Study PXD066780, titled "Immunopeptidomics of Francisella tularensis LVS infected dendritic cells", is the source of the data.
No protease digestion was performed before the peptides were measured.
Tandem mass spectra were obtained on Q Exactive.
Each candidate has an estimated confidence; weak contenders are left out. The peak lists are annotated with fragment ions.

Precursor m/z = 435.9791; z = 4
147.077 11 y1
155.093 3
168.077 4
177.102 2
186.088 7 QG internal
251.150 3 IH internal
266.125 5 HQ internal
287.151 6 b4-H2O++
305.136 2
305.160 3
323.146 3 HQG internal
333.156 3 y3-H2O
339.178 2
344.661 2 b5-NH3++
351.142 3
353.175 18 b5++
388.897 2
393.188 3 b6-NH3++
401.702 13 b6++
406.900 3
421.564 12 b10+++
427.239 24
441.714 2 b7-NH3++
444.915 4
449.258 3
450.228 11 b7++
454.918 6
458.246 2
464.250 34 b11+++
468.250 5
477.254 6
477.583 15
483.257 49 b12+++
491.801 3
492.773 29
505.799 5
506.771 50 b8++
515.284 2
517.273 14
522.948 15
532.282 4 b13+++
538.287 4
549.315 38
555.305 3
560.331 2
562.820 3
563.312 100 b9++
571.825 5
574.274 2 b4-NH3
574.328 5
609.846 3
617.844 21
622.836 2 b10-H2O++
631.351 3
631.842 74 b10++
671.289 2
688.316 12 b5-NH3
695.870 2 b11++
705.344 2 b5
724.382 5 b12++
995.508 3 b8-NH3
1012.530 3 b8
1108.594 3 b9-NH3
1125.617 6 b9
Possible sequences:
- DRRYNPPIIHQGFQ (near certain)
Modified residues: none
Chemical formula: C78H117N25O21
Monoisotopic mass: 1739.8856 Da
Error: +1.0 ppm
Backbone bonds with an ion: 9 of 13
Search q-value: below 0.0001
Order taken from the database: D1-N5